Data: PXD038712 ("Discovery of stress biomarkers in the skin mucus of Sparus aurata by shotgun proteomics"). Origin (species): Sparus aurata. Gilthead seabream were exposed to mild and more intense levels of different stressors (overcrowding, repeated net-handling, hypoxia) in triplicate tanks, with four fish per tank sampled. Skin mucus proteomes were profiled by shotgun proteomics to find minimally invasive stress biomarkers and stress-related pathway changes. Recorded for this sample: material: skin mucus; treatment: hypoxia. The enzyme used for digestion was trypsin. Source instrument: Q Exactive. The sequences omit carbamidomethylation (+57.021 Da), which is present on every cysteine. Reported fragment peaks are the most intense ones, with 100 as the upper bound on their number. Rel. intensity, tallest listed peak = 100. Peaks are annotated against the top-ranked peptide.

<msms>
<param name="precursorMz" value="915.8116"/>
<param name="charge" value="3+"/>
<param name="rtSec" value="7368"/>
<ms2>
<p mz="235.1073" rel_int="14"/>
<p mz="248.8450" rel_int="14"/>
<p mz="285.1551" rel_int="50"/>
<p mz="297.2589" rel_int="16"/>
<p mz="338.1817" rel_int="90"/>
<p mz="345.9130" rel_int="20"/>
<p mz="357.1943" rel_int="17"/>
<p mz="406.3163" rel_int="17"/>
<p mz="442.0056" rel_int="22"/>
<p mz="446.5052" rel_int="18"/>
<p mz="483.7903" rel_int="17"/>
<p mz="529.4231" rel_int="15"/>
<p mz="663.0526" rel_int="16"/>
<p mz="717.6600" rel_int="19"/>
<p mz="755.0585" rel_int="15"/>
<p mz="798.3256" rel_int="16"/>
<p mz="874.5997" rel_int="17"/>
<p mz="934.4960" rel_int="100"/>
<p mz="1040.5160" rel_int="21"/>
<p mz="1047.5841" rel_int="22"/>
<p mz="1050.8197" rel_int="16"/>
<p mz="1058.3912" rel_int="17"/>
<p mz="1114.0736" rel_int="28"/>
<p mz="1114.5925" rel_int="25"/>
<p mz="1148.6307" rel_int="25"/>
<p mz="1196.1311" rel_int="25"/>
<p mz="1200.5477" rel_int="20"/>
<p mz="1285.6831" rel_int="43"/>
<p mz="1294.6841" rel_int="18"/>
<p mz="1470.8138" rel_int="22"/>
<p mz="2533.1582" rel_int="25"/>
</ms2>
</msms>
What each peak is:
338.1817: y2 +YR
934.4960: y8
1047.5841: y9 +L
1148.6307: y10 +T
1285.6831: y11 +H
1114.0736: y20++
285.1551: b3 +GVQ
235.1073: AY internal
Match: GVQAYSNVESLQALHTLPTAIVDYR 90%
Modifications: none; Chemical formula: C122H193N33O39; Precursor error: -0.1 ppm; Explained intensity: 46%; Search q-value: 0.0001; Protein match: Clustered mitochondria protein homolog (si:ch211-166a6.5, A0A671VX12); Organism: Sparus aurata; Neutral mass: 2744.413 Da; Residues whose order the peaks leave open: G1-Q3, A4-Y5, S6-L14, P18-D23, Y24-R25